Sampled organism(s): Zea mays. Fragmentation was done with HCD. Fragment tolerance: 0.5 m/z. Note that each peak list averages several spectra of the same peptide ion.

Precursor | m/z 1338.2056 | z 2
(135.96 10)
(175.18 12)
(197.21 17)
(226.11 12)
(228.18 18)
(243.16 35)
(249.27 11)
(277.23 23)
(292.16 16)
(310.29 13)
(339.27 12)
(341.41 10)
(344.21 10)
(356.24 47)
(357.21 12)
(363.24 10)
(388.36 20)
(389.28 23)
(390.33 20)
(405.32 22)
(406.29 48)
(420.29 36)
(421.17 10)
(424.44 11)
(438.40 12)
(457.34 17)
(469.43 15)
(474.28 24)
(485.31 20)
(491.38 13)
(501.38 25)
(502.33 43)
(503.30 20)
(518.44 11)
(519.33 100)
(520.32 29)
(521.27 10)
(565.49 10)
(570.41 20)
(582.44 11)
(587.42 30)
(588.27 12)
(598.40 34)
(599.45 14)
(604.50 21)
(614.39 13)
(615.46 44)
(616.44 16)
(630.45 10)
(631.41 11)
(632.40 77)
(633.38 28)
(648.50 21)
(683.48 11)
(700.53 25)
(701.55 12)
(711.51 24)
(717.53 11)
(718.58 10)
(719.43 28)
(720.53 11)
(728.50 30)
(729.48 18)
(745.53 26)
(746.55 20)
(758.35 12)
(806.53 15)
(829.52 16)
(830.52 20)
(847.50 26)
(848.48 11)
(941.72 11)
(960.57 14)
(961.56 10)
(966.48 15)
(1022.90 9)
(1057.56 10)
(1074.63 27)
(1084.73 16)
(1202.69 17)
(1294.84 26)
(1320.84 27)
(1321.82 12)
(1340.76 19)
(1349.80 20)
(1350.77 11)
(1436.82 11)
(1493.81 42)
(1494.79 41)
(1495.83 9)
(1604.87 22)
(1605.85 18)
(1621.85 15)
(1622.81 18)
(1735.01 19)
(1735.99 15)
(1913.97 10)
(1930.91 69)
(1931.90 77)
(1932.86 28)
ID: LNQYLLPVIQGSFQNIQAEVGSEK
Probability: 99%
Ion assignments: 519.33 y5 or b4; 632.40 b5; 1931.90 y18 isotope; 1930.91 y18; 356.24 b3; 615.46 b5-NH3; 502.33 b4-NH3 or y5-NH3; 1493.81 y14; 1494.79 y14 isotope; 420.29 y4; 728.50 b6-NH3; 633.38 b5 isotope; 719.43 y7; 1074.63 y10; 847.50 y8; 745.53 b6; 501.38 y5-H2O or b4-H2O; 1604.87 y15-NH3; 604.50 a5; 648.50 y6; 1349.80 y12; 1735.01 y16; 228.18 b2; 1622.81 y15 isotope; 729.48 b6-NH3 isotope; 1605.85 y15-NH3 isotope; 1202.69 y11; 616.44 b5-NH3 isotope; 829.52 y8-H2O; 1621.85 y15; 1735.99 y16 isotope; 960.57 y9; 614.39 b5-H2O; 491.38 a4; 357.21 b3 isotope; 339.27 b3-NH3; 848.48 y8 isotope; 631.41 y6-NH3; 1350.77 y12 isotope; 717.53 a6; 941.72 b8; 720.53 y7 isotope; 1436.82 y13; 363.24 y3; 421.17 y4 isotope; 961.56 y9 isotope; 1057.56 y10-NH3; 1022.90 y19^2+